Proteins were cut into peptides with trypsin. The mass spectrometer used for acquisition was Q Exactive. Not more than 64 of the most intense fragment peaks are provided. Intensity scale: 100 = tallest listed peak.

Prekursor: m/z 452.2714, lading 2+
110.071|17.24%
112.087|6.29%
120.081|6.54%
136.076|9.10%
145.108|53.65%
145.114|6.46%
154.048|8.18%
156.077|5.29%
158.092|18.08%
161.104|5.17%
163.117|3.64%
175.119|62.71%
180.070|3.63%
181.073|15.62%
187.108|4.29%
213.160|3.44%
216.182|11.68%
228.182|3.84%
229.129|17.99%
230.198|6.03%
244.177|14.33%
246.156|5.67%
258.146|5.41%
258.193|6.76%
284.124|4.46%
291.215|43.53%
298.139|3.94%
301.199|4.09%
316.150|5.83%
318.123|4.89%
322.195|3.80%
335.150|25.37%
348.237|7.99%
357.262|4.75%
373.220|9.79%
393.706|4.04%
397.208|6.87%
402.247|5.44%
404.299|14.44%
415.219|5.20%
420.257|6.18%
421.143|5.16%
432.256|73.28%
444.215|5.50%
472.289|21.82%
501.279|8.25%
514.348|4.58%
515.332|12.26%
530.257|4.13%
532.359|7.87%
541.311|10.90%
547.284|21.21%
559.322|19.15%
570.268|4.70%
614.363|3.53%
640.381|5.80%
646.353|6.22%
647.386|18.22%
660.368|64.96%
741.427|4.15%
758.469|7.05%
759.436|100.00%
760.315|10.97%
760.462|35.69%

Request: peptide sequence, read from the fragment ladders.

The precursor is at m/z 452.2714, its charge is 2+, and its neutral mass is 902.528 Da.

The y ladder begins at 19.018 (water plus a proton) and is read from the C-terminus:
y1 175.119: +156.101 = R
y2 246.156: +71.037 = A
y4 432.256: +186.100 = tentatively S + V, order unknown
y5 547.284: +115.028 = D
y6 660.368: +113.084 = L/I
From the last y ion to the whole peptide (MH+): 243.17 = V with the terminal +144.10

b series, read from the N-terminus, starting from a proton (1.007):
b1 244.177: +243.170 = V with the terminal +144.10
b2 357.262: +113.085 = L/I
b3 472.289: +115.027 = D
b4 559.322: +87.033 = S
Delta (MH+ - H2O - last b): 326.20 = a stretch that the mass alone does not identify

Given the precursor mass, the b ion at 559.322 and the y ion at 246.156 break bonds that are 99.06 apart: V

Peptide match [iTRAQ4plex]-VLDSVAR; calc. mass 902.531 Da. The steps do not tell L from I, so the letters chosen there are not shown by the ladders.

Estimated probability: 99%
Interpreted peaks: 432.256 is y4, 660.368 is y6, 175.119 is y1, 145.108 is intact tag, 472.289 is b3, 547.284 is y5, 559.322 is b4, 158.092 is y1-NH3, 229.129 is y2-NH3, 244.177 is b1, 216.182 is a1, 541.311 is b4-H2O, 112.087 is immonium R-NH3, 316.150 is int. LDS, 640.381 is b5-H2O, 246.156 is y2, 258.146 is int. SVA, 415.219 is int. LDSV, 357.262 is b2, 530.257 is y5-NH3, 298.139 is int. LDS-H2O